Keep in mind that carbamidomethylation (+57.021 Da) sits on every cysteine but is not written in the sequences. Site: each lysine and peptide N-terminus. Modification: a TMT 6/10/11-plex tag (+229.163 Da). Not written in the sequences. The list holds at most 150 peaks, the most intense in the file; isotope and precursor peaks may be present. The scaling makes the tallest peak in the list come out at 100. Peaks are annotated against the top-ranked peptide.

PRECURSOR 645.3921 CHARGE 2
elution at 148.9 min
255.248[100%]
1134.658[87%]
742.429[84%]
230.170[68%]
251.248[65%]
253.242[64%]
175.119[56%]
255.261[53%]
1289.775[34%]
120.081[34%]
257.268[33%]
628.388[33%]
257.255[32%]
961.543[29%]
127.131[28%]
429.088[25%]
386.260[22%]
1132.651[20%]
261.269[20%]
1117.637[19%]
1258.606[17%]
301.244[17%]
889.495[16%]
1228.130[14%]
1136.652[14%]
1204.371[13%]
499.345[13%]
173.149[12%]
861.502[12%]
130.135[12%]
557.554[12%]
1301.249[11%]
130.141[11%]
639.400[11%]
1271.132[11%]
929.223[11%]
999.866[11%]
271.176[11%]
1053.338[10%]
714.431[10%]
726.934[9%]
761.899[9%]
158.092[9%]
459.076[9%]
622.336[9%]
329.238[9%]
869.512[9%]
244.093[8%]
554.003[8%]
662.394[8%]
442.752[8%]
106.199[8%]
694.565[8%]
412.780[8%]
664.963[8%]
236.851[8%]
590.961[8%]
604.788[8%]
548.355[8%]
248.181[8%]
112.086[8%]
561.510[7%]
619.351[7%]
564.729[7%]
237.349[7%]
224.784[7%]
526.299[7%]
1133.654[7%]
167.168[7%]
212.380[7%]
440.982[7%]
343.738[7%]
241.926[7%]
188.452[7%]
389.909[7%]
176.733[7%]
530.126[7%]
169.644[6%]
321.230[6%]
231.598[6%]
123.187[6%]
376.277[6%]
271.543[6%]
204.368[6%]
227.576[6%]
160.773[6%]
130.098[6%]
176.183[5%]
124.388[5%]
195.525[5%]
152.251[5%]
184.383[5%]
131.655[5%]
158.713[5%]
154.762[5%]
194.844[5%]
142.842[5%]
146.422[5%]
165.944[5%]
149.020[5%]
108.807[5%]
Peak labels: imm. R-NH3 (112.086), imm. F (120.081), reporter ion (127.131), reporter ion (130.135), reporter ion (130.141), y(1)-NH3 (158.092), y(1) (175.119), cleaved tag (230.170), y(2)-NH3 (271.176), a(1) (301.244), b(1) (329.238), b(2) (386.260), b(3) (499.345), y(4) (548.355), b(4) (628.388), y(5) (662.394), a(5) (714.431), b(5) (742.429), a(6) (861.502), b(6) (889.495), y(8) (961.543), precursor (1289.775)
ID: VGLENFLLR (confident, 99%)
Mods: only the fixed ones | Share of listed intensity explained: 34% | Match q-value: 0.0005 | Neutral mass: 1288.770 Da

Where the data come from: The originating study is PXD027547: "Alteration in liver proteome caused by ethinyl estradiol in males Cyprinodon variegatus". Source species: Cyprinodon variegatus. Sample conditions: run type: fraction series; material: liver; sex: male; TMT mix: 5 ethinyl estradiol 100 ng/L pools and 5 solvent control (DMSO) pools; time: 7 days exposure. Protein digestion was performed with trypsin. The mass spectrometer was LTQ Orbitrap Elite.